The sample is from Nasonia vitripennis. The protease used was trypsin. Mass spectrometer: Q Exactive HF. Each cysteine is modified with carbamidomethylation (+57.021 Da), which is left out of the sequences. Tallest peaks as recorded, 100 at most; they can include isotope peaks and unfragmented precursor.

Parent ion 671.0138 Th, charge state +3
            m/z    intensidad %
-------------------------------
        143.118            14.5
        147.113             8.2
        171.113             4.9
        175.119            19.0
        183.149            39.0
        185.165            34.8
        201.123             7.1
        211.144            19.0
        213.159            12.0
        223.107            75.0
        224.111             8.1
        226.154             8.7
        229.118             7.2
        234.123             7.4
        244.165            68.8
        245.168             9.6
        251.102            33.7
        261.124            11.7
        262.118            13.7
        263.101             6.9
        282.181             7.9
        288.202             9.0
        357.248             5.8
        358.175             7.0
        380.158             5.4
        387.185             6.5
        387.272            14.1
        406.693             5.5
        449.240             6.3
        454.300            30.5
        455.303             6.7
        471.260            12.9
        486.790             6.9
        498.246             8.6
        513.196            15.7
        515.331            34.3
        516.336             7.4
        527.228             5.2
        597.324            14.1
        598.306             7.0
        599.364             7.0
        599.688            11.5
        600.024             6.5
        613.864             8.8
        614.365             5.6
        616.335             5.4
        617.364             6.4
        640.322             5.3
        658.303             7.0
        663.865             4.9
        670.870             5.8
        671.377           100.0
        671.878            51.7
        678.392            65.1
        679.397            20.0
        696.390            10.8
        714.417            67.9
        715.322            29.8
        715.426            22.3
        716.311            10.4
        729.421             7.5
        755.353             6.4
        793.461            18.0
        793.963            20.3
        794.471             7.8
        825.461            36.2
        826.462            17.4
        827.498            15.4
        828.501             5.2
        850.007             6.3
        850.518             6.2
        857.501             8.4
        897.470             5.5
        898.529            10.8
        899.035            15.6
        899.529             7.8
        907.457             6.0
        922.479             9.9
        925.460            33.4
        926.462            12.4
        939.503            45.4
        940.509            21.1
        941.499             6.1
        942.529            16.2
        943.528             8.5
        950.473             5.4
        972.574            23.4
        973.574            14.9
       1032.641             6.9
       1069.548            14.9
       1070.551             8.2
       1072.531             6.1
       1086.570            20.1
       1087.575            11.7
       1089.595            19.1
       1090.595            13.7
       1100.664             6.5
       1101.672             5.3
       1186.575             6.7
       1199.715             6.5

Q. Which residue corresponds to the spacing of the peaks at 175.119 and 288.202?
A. Between the peaks lies a gap of 113.083, matching leucine or isoleucine (L/I), for which the residue mass is 113.084.

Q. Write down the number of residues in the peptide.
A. It contains 17 residues.

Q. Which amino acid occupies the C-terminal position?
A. The residue is arginine (R).

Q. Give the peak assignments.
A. 678.392 [y5]; 939.503 [y7]; 825.461 [y6]; 515.331 [y4]; 925.460 [b9]; 715.322 [b7]; 940.509 [y7 13C]; 1086.570 [y8]; 679.397 [y5 13C]; 175.119 [y1]; 826.462 [y6 13C]; 1069.548 [y8-NH3]; 143.118 [a2]; 387.272 [y3]; 926.462 [b9 13C]; 1087.575 [y8 13C]; 922.479 [y7-NH3]; 288.202 [y2]; 1070.551 [y8-NH3 13C]; 516.336 [y4 13C]; 658.303 [b6]; 1186.575 [b11]; 1072.531 [b10]; 907.457 [b9-H2O]; 406.693 [b8 2+]; 897.470 [a9]; 171.113 [b2]

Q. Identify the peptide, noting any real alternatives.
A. GIDKEDGPLFNFYQVIR
Chance of being right: 0.99

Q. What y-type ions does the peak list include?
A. y1, y2, y3, y4, y5, y6, y7 and y8.

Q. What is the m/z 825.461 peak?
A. The peak at m/z 825.461 is y6: the last 6 residues (FYQVIR), charge 1+.

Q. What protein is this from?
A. FAS1 domain-containing protein (A0A7M7IPR5), residues 346 to 362 (not unique: other genes encoding it, 4).